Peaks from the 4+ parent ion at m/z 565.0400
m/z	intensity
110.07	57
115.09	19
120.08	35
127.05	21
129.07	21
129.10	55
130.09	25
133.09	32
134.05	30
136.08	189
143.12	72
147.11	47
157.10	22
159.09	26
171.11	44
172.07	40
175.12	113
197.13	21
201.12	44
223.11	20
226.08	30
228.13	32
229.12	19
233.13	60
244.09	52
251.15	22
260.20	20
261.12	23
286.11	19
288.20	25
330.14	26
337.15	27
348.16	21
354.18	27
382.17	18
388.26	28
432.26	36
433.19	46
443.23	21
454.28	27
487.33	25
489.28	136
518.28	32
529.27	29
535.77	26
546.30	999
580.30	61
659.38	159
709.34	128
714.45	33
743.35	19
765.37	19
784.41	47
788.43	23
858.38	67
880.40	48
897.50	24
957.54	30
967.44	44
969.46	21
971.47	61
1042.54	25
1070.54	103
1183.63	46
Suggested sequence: ARSQHYDLVLN[+0.9840]GNEIGGGSIR [80%] or ARSQHYDLVLNGN[+0.9840]EIGGGSIR [15%]
Same sequence; the site is what is uncertain.
Taxon: Homo sapiens | Precursor neutral mass: 2256.131 Da
Ion assignments (first sequence): [(175.12, "y1"), (288.20, "y2"), (432.26, "y4"), (489.28, "y5"), (546.30, "y6"), (659.38, "y7"), (788.43, "y8"), (443.23, "b4"), (580.30, "b5"), (743.35, "b6"), (858.38, "b7"), (971.47, "b8"), (1070.54, "b9"), (535.77, "b9 2+"), (1183.63, "b10"), (529.27, "y6-NH3"), (1042.54, "a9"), (143.12, "int IG-CO"), (171.11, "int IG"), (172.07, "int GN"), (201.12, "int SI"), (226.08, "int NE-H2O"), (228.13, "int IGG"), (229.12, "int DL"), (244.09, "int NE"), (110.07, "imm(H)"), (136.08, "imm(Y)")]

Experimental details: Taxon: Homo sapiens. Sample details: strain: HEK293T; material: cells; method: Q Exactive, data-dependent MS/MS. Proteolysis: trypsin. These are HCD spectra.